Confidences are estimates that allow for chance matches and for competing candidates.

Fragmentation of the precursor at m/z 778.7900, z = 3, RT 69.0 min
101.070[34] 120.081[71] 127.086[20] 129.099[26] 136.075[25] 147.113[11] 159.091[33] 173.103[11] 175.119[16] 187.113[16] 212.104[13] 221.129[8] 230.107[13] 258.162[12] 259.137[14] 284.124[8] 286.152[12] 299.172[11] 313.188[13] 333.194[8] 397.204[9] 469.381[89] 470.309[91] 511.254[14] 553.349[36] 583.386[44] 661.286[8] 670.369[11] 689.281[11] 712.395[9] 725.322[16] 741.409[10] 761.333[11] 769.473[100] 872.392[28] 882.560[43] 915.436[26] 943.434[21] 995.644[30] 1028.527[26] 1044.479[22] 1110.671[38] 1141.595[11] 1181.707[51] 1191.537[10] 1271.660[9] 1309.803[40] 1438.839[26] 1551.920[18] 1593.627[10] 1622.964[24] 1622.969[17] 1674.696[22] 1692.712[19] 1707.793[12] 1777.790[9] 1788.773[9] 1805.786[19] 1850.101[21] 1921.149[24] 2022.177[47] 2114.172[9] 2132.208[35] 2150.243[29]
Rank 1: AIQTANIALEKADLLWIPVVR
Chance of being right: 99%
Mods: none | Monoisotopic mass: 2333.3471 Da | Error: +0.5 ppm | Intensity explained: 52% | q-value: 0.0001 | Neutral mass: 2333.348 Da
Fragment assignments: Imm-Q (101.070), Imm-W (159.091), y1 (175.119), internal-ANI (299.172), b3 (313.188), b4-NH3 (397.204), y4 (470.309), y5 (583.386), b13^2+ (670.369), b7 (712.395), y6 (769.473), y7 (882.560), y8 (995.644), y9 (1110.671), y10 (1181.707), y11 (1309.803), y12 (1438.839), y13 (1551.920), y14 (1622.964), y16 (1850.101), y17 (1921.149), y18 (2022.177), y19-H2O (2132.208), y19 (2150.243)

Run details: The sample was digested using trypsin.